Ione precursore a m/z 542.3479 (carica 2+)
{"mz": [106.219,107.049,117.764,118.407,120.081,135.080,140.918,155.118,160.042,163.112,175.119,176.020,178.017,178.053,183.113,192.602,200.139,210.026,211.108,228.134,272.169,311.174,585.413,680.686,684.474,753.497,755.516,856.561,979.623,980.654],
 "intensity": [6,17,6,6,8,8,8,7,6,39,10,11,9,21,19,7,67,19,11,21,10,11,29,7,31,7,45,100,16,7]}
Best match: NLTAVAILLR
How sure: 99%
Modifications: none
Error: +0.1 ppm
Matched intensity: 57%
Order taken from the database: N1-L2, A6-L9
Marked peaks: y1 (175.12) | a2 (200.14) | b2-NH3 (211.11) | b2 (228.13) | b3-H2O (311.17) | y5 (585.41) | y6 (684.47) | y7 (755.52) | y8 (856.56)

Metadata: Protein digestion was performed with trypsin. Setup: Q Exactive, HCD.